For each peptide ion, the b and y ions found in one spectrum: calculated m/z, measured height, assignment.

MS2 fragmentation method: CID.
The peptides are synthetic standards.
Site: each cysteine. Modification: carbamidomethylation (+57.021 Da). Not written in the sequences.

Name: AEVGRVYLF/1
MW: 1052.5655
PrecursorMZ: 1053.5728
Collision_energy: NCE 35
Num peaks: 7
513.2780 12 b5
612.3464 4 b6
697.4032 2 y5
754.4246 4 y6
775.4097 10 b7
853.4930 100 y7
888.4938 31 b8

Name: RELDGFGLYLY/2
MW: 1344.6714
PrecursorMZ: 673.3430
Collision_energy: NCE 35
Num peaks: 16
295.1652 19 y2
399.2350 2 b3
444.7323 4 b8²⁺
458.2286 12 y3
514.2620 4 b4
526.2640 57 b9²⁺
571.3126 3 y4
582.8060 100 b10²⁺
628.3341 4 y5
718.3519 10 b6
775.3734 4 b7
832.4240 2 y7
888.4574 39 b8
947.4509 1 y8
1051.5208 58 b9
1164.6047 13 b10

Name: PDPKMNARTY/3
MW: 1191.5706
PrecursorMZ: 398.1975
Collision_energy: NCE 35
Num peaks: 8
213.0870 12 b2
378.1789 1 y6²⁺
442.2263 2 y7²⁺
490.7527 100 y8²⁺
510.2671 2 y4
548.2662 6 y9²⁺
624.3100 2 y5
755.3505 3 y6

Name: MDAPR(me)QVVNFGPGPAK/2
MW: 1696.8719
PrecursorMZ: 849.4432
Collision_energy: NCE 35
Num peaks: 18
315.2027 2 y3
469.2769 5 y5
526.2984 5 y6
673.3668 4 y7
690.8909 4 y13²⁺
726.4095 100 y14²⁺
776.3904 6 b15²⁺
783.9230 1 y15²⁺
787.4097 4 y8
812.4083 2 b7
886.4781 2 y9
911.4767 3 b8
985.5466 1 y10
1025.5197 4 b9
1113.6051 2 y11
1172.5881 6 b10
1229.6095 11 b11
1383.6838 4 b13

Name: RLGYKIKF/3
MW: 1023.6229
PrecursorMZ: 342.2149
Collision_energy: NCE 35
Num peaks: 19
135.5999 8 b2²⁺
166.0863 58 y1
204.1363 4 y3²⁺
245.6423 3 b4²⁺
268.1837 14 y4²⁺
270.1924 32 b2
294.1812 10 y2
309.6897 14 b5²⁺
327.2139 40 b3
349.7154 1 y5²⁺
366.2318 10 b6²⁺
378.2262 4 y6²⁺
407.2653 33 y3
430.2793 100 b7²⁺
434.7682 4 y7²⁺
490.2773 37 b4
535.3602 16 y4
618.3722 8 b5
731.4563 10 b6

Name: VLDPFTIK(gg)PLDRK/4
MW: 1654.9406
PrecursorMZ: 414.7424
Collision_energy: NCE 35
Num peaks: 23
152.1106 5 y2²⁺
213.1598 24 b2
303.2139 5 y2
314.6925 8 y5²⁺
328.1867 41 b3
362.2206 24 y8³⁺
418.2408 1 y3
425.2395 25 b4
435.7614 20 y6²⁺
443.5944 100 y10³⁺
481.9367 58 y11³⁺
492.3035 43 y7²⁺
503.9523 2 b12³⁺
514.7924 2 b8²⁺
519.6313 11 y12³⁺
542.8273 84 y8²⁺
563.3188 3 b9²⁺
572.3079 14 b5
616.3615 6 y9²⁺
628.3777 3 y5
664.8879 6 y10²⁺
673.3555 2 b6
677.3743 2 b11²⁺

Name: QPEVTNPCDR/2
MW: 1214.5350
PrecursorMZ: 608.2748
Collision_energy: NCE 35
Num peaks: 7
495.7191 9 y8²⁺
544.2455 6 y9²⁺
547.2293 100 y4
555.2773 3 b5
661.2722 52 y5
762.3199 64 y6
861.3883 6 y7

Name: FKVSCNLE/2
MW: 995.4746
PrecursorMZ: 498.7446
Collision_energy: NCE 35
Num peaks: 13
148.0604 23 y1
231.6392 1 b4²⁺
261.1445 14 y2
276.1707 58 b2
368.6760 5 b6²⁺
375.2391 33 b3
425.2180 40 b7²⁺
462.2711 35 b4
535.2181 23 y4
622.2501 37 y5
721.3185 72 y6
736.3447 18 b6
849.4135 100 y7